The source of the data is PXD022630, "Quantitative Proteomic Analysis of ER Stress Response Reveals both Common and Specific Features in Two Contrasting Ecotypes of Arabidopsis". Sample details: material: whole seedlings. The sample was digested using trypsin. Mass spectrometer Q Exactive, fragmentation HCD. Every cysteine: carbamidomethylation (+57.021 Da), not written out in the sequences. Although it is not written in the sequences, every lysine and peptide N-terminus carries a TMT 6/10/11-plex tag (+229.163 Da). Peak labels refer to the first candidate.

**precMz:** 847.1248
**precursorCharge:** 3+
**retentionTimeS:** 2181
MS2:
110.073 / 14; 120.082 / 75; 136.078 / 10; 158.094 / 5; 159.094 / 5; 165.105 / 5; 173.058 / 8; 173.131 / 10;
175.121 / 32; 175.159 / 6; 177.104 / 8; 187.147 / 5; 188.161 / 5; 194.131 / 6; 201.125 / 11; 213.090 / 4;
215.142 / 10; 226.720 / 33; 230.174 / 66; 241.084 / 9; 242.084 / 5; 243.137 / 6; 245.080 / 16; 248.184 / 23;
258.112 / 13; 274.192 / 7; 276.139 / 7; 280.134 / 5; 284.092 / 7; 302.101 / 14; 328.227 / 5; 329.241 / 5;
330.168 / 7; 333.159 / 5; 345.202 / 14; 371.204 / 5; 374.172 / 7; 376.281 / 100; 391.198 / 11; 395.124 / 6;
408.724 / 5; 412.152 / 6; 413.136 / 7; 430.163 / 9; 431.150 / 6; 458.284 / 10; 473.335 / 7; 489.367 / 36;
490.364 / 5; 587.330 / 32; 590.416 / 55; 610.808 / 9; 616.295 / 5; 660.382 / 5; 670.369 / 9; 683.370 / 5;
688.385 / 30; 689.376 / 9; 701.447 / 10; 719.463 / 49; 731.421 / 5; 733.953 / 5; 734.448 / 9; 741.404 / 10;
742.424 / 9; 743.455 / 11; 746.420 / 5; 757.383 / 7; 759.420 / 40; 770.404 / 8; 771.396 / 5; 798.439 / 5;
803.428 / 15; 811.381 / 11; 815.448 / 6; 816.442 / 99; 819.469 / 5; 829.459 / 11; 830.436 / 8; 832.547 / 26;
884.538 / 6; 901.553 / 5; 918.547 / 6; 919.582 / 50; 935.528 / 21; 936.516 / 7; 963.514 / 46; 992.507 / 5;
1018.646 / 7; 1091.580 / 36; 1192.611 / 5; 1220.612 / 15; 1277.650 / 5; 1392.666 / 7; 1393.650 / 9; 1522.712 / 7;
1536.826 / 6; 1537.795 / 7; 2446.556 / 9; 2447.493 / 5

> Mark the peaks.
y1 +K = 376.281, y2 +L = 489.367, y3 +T = 590.416, y4 +E = 719.463, y5 +L = 832.547, y6 +S = 919.582, y7 +V = 1018.646, y10(2+) +GDE = 660.382, b1 +D = 345.202, b2 +I = 458.284, b3 +E = 587.330, b4 +T = 688.385, b5 +A = 759.420, b6 +G = 816.442, b7 +F = 963.514, b8 +Q = 1091.580, b9 +E = 1220.612, b10 +G = 1277.650, b11 +D = 1392.666, y4-H2O = 701.447, b4-H2O = 670.369, b5-H2O = 741.404, b6-H2O = 798.439, a5 = 731.421, a7 = 935.528, a9 = 1192.611, internal GD = 173.058, internal SL-CO = 173.131, internal TL-CO = 187.147, internal SL = 201.125, internal TL = 215.142, internal IE = 243.137, internal DE = 245.080, internal QE = 258.112, internal FQ = 276.139, internal EGD-H2O = 284.092, internal EGD = 302.101, internal SLE = 330.168, internal GFQ = 333.159, internal QEGD = 430.163, internal EGDE = 431.150, F immonium = 120.082, tag ion = 230.174, y2 isotope = 490.364, b4 isotope = 689.376, a7 isotope = 936.516, b11 isotope = 1393.650

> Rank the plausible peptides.
DIETAGFQEGDEVSLETLK 0.99

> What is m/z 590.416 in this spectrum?
The ion y3 gives the peak at m/z 590.416; it corresponds to the last 3 residues (TLK), charge 1+.

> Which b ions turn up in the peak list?
b1, b2, b3, b4, b5, b6, b7, b8, b9, b10 and b11.

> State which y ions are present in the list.
y1, y2, y3, y4, y5, y6, y7 and y10.

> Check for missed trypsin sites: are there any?
No missed cleavages.